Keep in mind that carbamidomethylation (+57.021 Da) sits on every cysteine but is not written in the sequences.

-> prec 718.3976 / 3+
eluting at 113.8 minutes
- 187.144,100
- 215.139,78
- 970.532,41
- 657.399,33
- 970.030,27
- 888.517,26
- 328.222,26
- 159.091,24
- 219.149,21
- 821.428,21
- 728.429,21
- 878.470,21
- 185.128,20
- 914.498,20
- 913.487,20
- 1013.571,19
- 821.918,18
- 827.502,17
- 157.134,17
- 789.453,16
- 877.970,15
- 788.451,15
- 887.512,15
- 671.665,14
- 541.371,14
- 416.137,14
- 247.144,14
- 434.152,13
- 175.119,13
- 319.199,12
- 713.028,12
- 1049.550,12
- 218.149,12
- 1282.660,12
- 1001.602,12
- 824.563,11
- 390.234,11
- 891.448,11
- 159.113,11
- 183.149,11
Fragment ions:
- 157.134: internal-LA-28
- 159.091: Imm-W
- 185.128: internal-LA
- 187.144: a_2
- 215.139: b_2
- 218.149: y_2
- 319.199: y_3
- 328.222: b_3
- 390.234: y_4
- 657.399: y_7
- 728.429: y_8
- 821.428: y_15^2
- 827.502: y_9
- 877.970: y_16^2
- 878.470: y_16^2 13C
- 913.487: y_17^2
- 970.030: y_18^2
- 970.532: y_18^2 13C
- 1013.571: y_10
Possible sequences:
1) TLLALFTDHQWVAPAVATAK, 99%
Modified residues: none
Formula: C101H157N25O27
Error: +1.3 ppm
Intensity explained: 64%
Bonds covered: 11 of 19
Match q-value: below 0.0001
Organism: Mus musculus
Precursor neutral mass: 2152.171 Da

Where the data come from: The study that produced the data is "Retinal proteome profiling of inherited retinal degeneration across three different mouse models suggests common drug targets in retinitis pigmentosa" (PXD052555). The material is from Mus musculus. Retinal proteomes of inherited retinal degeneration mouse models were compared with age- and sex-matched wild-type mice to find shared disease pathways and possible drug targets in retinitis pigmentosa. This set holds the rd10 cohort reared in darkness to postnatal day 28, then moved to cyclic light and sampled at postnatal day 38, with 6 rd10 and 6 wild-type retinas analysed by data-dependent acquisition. Experimental condition: material: retina; genotype: Pde6b rd10 homozygous; health: retinitis pigmentosa model; time: postnatal day 38; setting: dark rearing to postnatal day 28, then cyclic light rearing for 9 days; sex: female. The peptides come from proteins digested with trypsin. The peptide ions were fragmented by HCD; the mass spectrometer was Q Exactive.